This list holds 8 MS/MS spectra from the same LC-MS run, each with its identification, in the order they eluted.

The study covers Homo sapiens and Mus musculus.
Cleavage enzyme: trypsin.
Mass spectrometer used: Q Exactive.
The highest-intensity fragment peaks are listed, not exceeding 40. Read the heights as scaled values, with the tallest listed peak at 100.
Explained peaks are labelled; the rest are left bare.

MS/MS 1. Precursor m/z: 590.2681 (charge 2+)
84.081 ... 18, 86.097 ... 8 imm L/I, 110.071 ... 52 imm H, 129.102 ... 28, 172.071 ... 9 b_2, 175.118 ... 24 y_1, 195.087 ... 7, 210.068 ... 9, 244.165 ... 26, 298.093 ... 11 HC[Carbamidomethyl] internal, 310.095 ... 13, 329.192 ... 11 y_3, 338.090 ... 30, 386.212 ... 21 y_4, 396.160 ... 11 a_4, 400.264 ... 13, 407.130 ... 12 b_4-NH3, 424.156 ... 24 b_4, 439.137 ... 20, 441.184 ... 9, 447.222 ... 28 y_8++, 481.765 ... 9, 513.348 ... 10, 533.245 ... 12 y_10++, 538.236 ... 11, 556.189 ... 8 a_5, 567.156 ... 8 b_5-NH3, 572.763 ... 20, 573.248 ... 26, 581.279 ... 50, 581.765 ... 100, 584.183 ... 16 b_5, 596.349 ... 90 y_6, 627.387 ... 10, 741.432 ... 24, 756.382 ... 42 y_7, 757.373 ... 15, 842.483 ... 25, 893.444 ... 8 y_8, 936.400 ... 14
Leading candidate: NGDHC[Carbamidomethyl]PLGPGR
Confidence: 99%
Precursor mass error: -2.9 ppm
Matched intensity: 45%
Neutral mass: 1178.522 Da

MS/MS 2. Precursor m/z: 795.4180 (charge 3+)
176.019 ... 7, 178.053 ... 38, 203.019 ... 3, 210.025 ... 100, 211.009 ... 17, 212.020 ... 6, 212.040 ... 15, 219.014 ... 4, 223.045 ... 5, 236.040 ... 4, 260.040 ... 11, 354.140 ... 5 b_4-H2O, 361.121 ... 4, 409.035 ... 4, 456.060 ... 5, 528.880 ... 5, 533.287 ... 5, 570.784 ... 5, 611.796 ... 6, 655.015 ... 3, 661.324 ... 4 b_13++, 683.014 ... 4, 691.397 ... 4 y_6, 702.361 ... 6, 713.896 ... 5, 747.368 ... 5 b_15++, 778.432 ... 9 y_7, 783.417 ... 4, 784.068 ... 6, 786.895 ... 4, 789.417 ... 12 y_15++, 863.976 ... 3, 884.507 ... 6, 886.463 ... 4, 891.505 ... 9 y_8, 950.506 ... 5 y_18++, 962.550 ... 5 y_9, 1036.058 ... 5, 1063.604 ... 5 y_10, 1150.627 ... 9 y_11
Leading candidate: EGQGLGKHEQGLSTALSVEKTSK
Confidence: 90%
Precursor mass error: -0.9 ppm
Matched intensity: 20%
Neutral mass: 2383.232 Da

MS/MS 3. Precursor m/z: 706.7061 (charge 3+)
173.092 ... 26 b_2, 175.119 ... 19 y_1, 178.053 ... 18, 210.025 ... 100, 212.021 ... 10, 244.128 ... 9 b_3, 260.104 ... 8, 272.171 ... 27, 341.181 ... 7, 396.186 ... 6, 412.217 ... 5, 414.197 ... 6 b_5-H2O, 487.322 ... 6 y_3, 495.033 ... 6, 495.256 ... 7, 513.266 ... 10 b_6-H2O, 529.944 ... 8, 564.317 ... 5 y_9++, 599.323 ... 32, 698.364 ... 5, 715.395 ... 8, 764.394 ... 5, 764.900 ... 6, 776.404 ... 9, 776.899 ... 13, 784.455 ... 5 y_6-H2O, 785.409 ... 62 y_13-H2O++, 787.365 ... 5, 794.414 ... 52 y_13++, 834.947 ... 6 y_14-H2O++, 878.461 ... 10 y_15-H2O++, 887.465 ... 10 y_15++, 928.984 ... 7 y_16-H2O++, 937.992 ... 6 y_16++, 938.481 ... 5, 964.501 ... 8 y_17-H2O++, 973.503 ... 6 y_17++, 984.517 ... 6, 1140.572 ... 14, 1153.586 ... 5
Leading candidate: TAATSVPAYEPLDSLDRRR
Confidence: 90%
Precursor mass error: +4.7 ppm
Matched intensity: 44%
Neutral mass: 2117.096 Da

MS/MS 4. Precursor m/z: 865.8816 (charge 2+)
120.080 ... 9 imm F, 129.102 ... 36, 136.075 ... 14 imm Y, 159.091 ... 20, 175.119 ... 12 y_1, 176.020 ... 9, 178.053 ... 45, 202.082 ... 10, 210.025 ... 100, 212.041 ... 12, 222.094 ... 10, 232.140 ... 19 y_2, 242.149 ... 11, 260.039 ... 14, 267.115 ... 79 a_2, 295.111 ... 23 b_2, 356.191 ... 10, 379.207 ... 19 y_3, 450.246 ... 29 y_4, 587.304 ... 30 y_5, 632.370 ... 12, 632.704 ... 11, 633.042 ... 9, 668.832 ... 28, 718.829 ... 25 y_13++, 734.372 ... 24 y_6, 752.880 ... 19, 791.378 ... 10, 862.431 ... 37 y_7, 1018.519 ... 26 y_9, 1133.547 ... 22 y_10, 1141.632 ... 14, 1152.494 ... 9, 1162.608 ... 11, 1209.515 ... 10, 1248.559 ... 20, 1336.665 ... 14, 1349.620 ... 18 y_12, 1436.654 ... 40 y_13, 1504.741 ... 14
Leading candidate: MYSTDDGVQFHAFGR
Confidence: 99%
Precursor mass error: -1.9 ppm
Matched intensity: 48%
Neutral mass: 1729.749 Da

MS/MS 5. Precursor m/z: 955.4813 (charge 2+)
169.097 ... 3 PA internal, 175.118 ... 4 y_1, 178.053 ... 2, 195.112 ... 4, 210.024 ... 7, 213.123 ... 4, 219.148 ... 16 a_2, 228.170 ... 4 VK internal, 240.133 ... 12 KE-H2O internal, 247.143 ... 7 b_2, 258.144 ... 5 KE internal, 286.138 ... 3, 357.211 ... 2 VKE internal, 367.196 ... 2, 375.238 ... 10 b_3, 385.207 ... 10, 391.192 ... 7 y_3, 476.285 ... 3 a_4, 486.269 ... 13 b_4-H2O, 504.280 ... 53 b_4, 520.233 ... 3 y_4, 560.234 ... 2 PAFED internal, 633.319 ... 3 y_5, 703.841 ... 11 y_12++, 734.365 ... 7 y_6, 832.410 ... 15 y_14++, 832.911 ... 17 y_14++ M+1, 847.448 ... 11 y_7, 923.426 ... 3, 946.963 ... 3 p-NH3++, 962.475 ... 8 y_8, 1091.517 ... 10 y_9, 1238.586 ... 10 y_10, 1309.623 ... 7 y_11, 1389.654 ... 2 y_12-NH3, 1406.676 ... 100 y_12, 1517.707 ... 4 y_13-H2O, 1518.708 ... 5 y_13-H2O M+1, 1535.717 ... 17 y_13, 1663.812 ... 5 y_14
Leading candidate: FVKEPAFEDITLESER
Confidence: 99%
Precursor mass error: +0.6 ppm
Matched intensity: 92%
Neutral mass: 1908.948 Da

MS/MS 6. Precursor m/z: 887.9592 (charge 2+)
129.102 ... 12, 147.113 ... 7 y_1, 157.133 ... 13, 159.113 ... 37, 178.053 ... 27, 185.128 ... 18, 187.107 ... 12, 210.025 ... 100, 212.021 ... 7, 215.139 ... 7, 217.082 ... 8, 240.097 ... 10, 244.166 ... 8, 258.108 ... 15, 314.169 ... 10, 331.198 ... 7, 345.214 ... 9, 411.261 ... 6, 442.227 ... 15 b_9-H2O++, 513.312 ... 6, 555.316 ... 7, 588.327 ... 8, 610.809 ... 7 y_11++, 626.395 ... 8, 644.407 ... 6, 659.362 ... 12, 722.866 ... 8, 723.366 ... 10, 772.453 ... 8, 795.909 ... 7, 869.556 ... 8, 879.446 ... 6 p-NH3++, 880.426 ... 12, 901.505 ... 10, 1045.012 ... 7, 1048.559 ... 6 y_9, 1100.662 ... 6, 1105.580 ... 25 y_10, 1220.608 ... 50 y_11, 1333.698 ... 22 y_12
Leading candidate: DGIRLDGSSFHQTTLK
Confidence: 90%
Precursor mass error: +1.6 ppm
Matched intensity: 24%
Neutral mass: 1773.904 Da

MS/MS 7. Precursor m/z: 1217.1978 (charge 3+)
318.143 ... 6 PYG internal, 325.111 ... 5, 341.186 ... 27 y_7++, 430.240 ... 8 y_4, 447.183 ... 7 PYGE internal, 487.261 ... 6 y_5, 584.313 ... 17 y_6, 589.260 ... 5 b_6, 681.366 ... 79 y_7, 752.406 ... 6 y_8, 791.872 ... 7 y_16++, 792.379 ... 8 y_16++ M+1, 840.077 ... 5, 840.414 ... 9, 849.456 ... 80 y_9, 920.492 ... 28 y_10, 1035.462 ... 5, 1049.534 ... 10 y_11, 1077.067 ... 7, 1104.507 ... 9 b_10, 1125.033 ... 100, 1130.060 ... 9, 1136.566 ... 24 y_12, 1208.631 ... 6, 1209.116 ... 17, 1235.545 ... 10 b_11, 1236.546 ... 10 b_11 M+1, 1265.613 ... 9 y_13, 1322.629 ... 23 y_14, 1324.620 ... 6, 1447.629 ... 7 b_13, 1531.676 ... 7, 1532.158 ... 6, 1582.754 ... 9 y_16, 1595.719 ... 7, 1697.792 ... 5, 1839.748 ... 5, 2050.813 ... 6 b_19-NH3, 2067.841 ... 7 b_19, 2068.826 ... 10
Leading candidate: EAPYGAPRFDMPDFEDDGGPYGESEAPAPPGPGTR
Confidence: 90%
Precursor mass error: -0.7 ppm
Matched intensity: 66%
Neutral mass: 3648.572 Da

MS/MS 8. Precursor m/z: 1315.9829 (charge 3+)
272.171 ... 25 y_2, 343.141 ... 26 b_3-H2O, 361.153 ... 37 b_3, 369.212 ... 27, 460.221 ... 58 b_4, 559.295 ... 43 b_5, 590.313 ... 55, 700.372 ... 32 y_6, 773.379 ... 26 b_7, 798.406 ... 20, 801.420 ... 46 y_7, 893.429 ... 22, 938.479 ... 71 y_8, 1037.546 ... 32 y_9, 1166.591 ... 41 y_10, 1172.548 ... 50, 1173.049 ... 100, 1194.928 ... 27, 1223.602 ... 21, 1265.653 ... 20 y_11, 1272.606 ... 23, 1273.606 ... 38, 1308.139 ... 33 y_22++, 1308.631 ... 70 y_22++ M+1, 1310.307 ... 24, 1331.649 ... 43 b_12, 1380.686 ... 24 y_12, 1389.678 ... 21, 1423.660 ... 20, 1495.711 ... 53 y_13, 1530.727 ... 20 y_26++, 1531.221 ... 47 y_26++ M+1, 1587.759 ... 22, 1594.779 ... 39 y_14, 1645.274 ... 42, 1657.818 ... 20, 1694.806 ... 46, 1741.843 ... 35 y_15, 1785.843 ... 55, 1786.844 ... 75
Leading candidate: VTC[Carbamidomethyl]VVVDISKDDPEVQFSWFVDDVEVHTAQTQPR
Confidence: 90%
Precursor mass error: +9.6 ppm
Matched intensity: 54%
Neutral mass: 3944.927 Da